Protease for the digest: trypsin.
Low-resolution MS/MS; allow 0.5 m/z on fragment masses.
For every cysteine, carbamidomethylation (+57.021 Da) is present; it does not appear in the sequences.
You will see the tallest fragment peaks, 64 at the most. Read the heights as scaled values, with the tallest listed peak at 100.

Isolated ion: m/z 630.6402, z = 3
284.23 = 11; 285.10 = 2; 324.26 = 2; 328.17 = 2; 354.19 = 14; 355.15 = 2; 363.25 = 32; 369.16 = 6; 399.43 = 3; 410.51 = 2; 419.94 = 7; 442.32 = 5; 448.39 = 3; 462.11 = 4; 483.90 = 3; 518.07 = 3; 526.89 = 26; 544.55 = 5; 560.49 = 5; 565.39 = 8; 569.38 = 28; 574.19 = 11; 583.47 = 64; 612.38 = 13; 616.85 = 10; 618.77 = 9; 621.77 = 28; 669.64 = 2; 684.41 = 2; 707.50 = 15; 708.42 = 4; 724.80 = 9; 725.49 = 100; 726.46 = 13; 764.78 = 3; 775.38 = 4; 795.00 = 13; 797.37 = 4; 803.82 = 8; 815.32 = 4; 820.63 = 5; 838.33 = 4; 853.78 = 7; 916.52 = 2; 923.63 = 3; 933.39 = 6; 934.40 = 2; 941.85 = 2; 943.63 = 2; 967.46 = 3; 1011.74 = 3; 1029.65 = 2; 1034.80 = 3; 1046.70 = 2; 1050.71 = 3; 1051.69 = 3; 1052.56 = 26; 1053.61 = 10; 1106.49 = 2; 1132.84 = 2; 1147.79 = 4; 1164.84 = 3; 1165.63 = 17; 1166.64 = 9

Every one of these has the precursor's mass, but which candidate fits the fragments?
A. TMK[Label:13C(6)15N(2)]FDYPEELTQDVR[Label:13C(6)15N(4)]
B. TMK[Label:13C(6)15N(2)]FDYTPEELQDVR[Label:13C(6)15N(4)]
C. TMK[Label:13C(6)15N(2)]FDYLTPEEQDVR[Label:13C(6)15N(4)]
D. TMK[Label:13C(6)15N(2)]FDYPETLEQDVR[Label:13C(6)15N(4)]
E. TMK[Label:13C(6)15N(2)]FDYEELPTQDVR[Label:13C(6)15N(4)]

It's E: TMK[Label:13C(6)15N(2)]FDYEELPTQDVR[Label:13C(6)15N(4)]. How many b and y ions match? 6 for A, 7 for B, 6 for C, 6 for D and 17 for E.

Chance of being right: 99%
Assigned peaks: 725.49 y6+, 583.47 b9++, 363.25 y6++, 1052.56 b8+, 526.89 b8++, 1165.63 b9+, 707.50 y6-H2O+, 795.00 b13-H2O++, 726.46 y6+ M+1, 284.23 y2+, 1053.61 b8+ M+1, 1166.64 b9+ M+1, 419.94 y7++, 369.16 b3+, 399.43 y3+, 923.63 b7+